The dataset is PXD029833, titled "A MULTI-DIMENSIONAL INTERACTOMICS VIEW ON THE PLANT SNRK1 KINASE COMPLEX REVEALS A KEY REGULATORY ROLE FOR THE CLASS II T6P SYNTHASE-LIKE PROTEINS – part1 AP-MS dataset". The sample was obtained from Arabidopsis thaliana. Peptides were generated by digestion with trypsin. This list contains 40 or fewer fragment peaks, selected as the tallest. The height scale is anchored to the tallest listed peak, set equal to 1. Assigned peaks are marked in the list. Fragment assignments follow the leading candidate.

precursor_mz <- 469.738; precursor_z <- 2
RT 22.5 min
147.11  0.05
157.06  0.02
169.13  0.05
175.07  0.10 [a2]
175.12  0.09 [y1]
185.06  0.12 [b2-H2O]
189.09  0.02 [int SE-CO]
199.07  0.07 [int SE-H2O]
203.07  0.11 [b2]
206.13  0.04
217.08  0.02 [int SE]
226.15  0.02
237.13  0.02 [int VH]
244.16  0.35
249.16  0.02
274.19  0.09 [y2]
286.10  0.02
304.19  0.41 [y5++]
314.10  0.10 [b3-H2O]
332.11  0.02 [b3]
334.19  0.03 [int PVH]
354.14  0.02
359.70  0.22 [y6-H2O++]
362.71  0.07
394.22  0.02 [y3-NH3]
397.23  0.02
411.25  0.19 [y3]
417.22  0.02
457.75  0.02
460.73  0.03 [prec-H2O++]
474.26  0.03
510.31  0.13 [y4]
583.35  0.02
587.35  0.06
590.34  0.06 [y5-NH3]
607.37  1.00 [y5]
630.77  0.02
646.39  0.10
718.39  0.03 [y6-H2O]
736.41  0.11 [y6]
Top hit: DSEPVHVR (prob. 0.99)
Mods: none | Molecular formula: C39H63N13O14 | Calculated monoisotopic mass: 937.4617 Da | Matched intensity: 77% | Bond coverage: 6 of 7 | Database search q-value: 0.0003 | Precursor neutral mass: 937.461 Da | Order not shown by the fragments: D1-S2